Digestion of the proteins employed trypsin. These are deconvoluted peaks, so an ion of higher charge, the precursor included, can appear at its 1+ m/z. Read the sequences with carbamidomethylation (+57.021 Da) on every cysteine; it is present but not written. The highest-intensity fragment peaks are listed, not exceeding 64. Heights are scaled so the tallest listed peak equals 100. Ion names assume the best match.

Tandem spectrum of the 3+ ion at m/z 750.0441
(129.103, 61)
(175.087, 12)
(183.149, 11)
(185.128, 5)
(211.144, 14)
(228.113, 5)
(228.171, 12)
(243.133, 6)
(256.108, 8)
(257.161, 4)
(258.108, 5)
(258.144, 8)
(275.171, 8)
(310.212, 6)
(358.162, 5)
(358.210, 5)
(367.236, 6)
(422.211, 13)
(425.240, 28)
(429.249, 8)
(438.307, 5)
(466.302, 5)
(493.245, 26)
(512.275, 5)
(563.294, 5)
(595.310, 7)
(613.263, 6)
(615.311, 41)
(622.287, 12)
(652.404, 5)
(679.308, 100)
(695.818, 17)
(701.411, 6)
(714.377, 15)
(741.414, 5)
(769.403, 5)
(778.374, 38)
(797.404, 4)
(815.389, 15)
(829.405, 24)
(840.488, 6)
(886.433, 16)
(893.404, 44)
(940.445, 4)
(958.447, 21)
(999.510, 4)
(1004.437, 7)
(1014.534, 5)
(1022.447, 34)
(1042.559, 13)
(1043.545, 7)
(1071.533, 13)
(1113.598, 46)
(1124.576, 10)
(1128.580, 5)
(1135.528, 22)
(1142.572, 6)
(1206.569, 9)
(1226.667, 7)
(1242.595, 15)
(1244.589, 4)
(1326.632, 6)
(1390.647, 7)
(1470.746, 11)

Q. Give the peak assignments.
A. {"275.171": "y2", "422.211": "y3", "493.245": "y4", "622.287": "y5", "679.308": "y6", "778.374": "y7", "893.404": "y8", "1022.447": "y9", "1135.528": "y10", "1206.569": "y11", "228.171": "b2", "438.307": "b4", "652.404": "b6", "840.488": "b8", "1042.559": "b9", "1113.598": "b10", "1226.667": "b11", "1470.746": "b13", "129.103": "y1-H2O", "257.161": "y2-H2O", "258.144": "y2-NH3", "358.210": "y3-CH4SO", "429.249": "y4-CH4SO", "615.311": "y6-CH4SO", "714.377": "y7-CH4SO", "829.405": "y8-CH4SO", "958.447": "y9-CH4SO", "1004.437": "y9-H2O", "1071.533": "y10-CH4SO", "1142.572": "y11-CH4SO", "695.818": "y12-H2O^2+", "211.144": "b2-NH3", "185.128": "internal-AL", "243.133": "internal-LE", "258.108": "internal-GEA", "310.212": "internal-PLV", "358.162": "internal-LED", "425.240": "internal-PLVD", "512.275": "internal-PLVDS"}

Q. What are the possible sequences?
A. VKPLVDSTW[+15.9949]ALEDVGEAM[+15.9949]QK
Probability correct: 90%

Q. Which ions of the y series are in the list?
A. y2, y3, y4, y5, y6, y7, y8, y9, y10 and y11.